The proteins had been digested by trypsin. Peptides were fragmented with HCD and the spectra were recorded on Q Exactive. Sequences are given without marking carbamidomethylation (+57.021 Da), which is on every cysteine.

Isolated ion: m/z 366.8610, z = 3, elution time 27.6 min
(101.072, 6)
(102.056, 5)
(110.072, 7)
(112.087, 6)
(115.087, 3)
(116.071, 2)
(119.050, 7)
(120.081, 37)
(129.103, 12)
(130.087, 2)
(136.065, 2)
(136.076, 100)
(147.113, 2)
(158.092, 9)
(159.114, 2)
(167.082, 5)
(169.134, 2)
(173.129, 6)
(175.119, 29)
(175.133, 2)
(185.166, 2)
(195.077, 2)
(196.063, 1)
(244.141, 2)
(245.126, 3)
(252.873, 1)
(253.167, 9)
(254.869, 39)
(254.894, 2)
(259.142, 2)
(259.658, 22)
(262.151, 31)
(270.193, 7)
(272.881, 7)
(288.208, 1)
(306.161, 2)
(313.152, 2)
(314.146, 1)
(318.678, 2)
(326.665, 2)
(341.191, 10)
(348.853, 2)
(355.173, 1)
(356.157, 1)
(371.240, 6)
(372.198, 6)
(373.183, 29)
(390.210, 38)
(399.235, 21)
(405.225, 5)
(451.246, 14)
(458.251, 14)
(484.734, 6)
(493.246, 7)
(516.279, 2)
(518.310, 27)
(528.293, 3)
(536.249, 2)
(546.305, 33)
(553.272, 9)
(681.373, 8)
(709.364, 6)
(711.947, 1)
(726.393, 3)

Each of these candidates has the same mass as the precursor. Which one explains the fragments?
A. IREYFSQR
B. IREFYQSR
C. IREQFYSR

Candidate B. Matching b and y ions: 6 for A, 9 for B and 5 for C.

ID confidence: 99%
Explained peaks: 101.072 (imm Q), 102.056 (imm E), 112.087 (imm R-NH3), 120.081 (imm F), 136.076 (imm Y), 158.092 (y1-NH3), 175.119 (y1), 244.141 (y2-H2O), 245.126 (y2-NH3), 253.167 (b2-NH3), 262.151 (y2), 270.193 (b2), 371.240 (a3), 372.198 (y3-H2O), 373.183 (y3-NH3), 390.210 (y3), 399.235 (b3), 484.734 (y7-NH3^2), 493.246 (y7^2), 518.310 (a4), 528.293 (b4-H2O), 536.249 (y4-NH3), 546.305 (b4), 553.272 (y4), 681.373 (a5), 709.364 (b5)